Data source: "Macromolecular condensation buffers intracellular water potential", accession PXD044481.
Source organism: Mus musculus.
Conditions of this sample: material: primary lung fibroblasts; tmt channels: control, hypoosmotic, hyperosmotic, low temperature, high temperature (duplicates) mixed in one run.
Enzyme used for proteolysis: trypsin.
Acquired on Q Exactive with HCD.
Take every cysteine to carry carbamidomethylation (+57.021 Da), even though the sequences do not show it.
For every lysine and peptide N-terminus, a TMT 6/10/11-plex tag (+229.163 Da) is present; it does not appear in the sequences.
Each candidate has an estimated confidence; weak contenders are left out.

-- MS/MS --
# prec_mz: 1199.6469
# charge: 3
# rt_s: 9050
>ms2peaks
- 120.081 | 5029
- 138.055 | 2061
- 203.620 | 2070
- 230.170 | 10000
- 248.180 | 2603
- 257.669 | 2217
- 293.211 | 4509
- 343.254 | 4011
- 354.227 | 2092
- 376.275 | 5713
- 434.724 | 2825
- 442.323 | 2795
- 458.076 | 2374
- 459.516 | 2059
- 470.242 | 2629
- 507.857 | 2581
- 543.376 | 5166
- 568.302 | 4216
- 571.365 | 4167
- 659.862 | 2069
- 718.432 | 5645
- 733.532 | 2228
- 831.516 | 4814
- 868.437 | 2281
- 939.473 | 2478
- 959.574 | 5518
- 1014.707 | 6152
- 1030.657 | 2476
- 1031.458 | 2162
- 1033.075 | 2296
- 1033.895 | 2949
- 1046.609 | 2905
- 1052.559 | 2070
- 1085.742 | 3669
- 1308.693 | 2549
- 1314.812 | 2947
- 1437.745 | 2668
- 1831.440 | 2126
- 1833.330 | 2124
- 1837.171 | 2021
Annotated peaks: y1 +K 376.275, y2 +K 733.532, y5 +PAL 1014.707, y5 2+ 507.857, y6 +A 1085.742, y6 2+ 543.376, y8 +ND 1314.812, b1 +I 343.254, b2 +V 442.323, b3 +E 571.365, b4 +F 718.432, b5 +L 831.516, b6 +Q 959.574, b7 +S 1046.609, b9 +FD 1308.693, b10 +E 1437.745, imm. F 120.081, intact tag 230.170
Proposed peptide: IVEFLQSFDEITAMTGDGVNDAPALKK
Probability correct: 0.90
Alternative assignments: n/a
Bonds covered: 14 of 26
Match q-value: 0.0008
Observed mass: 3595.919 Da